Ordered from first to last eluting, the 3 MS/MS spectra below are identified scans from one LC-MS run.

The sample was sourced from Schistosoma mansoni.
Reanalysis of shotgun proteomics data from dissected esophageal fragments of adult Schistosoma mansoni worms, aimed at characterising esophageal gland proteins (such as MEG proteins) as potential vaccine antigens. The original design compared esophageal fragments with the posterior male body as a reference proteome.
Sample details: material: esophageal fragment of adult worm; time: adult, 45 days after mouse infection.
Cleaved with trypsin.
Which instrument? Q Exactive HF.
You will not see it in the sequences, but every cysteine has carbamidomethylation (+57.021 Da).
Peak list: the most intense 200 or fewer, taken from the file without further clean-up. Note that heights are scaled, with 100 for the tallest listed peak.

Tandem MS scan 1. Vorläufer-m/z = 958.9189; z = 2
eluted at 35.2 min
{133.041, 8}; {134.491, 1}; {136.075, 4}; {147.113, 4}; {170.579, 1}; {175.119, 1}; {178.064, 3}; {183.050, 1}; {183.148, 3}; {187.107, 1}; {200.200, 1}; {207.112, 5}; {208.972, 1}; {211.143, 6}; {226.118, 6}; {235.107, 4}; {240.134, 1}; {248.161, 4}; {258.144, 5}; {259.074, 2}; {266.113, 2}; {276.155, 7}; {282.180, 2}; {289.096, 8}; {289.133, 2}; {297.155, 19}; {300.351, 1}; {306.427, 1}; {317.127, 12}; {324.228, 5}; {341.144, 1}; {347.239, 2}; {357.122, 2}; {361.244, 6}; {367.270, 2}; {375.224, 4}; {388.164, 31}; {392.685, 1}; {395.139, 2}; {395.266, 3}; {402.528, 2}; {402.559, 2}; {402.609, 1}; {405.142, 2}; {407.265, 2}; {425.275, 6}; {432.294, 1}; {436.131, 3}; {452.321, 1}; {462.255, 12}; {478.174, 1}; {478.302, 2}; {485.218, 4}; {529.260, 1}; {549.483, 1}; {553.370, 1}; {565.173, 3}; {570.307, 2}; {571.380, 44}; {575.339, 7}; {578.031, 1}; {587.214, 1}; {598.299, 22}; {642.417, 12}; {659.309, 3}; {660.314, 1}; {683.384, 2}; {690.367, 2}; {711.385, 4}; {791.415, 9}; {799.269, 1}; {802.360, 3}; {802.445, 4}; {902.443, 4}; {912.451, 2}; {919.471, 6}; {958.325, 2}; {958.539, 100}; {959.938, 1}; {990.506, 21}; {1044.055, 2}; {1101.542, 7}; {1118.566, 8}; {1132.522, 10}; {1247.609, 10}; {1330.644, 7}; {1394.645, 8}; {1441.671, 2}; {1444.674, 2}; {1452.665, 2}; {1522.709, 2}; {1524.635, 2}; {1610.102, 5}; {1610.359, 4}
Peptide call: AYCQM(+15.99)EQAQTDLSVEK [near certain, 99%]
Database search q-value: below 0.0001 | Residues whose order the peaks leave open: A1-Y2
Fragment ions: {"133.041": "immonium C(cam)", "136.075": "immonium Y", "147.113": "y1", "207.112": "a2", "235.107": "b2", "258.144": "y2-H2O", "276.155": "y2", "375.224": "y3", "395.139": "b3", "405.142": "QM(+15.99)E internal", "436.131": "CQM(+15.99) internal", "462.255": "y4", "565.173": "CQM(+15.99)E internal", "575.339": "y5", "690.367": "y6", "791.415": "y7", "799.269": "b6", "902.443": "y8-NH3", "919.471": "y8", "990.506": "y9", "1101.542": "y10-NH3", "1118.566": "y10", "1247.609": "y11", "1330.644": "y12-CH4SO", "1394.645": "y12", "1522.709": "y13"}

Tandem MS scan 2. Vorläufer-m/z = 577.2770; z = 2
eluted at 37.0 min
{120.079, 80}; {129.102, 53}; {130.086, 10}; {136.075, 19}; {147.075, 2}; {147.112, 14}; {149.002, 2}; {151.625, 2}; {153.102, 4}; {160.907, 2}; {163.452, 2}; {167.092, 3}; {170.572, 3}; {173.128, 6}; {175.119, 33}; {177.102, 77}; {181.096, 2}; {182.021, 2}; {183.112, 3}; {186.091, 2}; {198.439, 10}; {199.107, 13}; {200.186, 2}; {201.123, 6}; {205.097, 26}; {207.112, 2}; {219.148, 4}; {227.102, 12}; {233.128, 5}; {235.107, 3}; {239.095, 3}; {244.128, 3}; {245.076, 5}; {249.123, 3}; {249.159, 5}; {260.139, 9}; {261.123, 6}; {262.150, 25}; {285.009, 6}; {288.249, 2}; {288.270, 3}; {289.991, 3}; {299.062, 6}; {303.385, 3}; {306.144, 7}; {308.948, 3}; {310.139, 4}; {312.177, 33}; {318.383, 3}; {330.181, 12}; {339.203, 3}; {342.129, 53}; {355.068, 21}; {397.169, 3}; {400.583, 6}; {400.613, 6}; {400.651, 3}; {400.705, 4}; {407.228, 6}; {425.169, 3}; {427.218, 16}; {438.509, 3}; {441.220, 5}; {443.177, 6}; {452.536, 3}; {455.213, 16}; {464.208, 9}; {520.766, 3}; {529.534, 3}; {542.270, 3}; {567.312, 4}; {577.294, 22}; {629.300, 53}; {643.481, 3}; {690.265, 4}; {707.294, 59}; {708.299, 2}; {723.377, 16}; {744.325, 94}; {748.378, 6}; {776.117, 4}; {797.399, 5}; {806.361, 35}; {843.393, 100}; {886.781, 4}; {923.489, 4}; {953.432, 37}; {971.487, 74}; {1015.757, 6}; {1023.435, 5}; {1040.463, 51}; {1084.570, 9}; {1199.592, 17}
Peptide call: ISFVNESDSR [near certain, 99%]
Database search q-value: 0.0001 | Residues whose order the peaks leave open: N5-E6, S7-D8
Fragment ions: {"120.079": "immonium F", "173.128": "a2", "175.119": "y1", "183.112": "b2-H2O", "201.123": "b2", "262.150": "y2", "330.181": "b3-H2O", "464.208": "y4", "690.265": "y6-NH3", "707.294": "y6", "708.299": "y6 isotope", "806.361": "y7", "953.432": "y8", "1023.435": "y9-NH3", "1040.463": "y9"}
Probably mixed in: GFTPEDIKVDSTEHR (3+, m/z 577.62): b2 205.097, b3 306.144, y2 312.177, y3 441.220, y4 542.270, y5 629.300, y6 744.325, y7 843.393, y8 971.487, y9 1084.570, y10 1199.592

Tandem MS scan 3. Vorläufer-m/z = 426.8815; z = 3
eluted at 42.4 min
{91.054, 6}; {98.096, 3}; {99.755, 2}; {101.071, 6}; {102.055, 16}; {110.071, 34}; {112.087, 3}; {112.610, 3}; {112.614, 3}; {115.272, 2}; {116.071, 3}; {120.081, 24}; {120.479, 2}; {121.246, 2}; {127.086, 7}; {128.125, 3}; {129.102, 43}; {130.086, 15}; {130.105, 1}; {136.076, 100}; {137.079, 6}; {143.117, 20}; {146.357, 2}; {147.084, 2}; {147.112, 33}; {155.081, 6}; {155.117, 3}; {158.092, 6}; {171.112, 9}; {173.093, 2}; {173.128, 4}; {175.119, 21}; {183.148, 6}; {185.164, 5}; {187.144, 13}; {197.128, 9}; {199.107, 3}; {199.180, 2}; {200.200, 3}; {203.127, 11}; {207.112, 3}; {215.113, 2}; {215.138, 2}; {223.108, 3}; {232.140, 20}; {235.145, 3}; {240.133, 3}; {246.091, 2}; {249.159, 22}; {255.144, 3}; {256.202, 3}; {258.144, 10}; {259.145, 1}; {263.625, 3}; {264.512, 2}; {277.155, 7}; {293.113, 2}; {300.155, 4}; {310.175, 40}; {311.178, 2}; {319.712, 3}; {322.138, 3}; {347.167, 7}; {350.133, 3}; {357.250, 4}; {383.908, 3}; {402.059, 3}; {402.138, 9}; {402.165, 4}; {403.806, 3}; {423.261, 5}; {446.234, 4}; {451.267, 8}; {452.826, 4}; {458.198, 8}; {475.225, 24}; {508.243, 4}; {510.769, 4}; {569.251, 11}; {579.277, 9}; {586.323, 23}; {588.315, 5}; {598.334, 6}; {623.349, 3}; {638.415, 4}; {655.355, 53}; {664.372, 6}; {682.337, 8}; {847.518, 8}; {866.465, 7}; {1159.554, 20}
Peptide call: IGEYVEIQDGR [near certain, 99%]
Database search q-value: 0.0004 | Residues whose order the peaks leave open: I1-G2, Y4-E6
Fragment ions: {"101.071": "immonium Q", "102.055": "immonium E", "112.087": "immonium R-NH3", "136.076": "immonium Y", "137.079": "immonium Y isotope", "143.117": "a2", "158.092": "y1-NH3", "171.112": "b2", "175.119": "y1", "215.113": "y2-NH3", "232.140": "y2", "300.155": "b3", "347.167": "y3", "350.133": "GEY internal", "458.198": "y4-NH3", "475.225": "y4", "588.315": "y5"}
Probably mixed in: KESYAIYIYK (3+, m/z 426.56): y1 147.112, b2 258.144, y2 310.175, y3 423.261, b4 508.243, b5 579.277, y4 586.323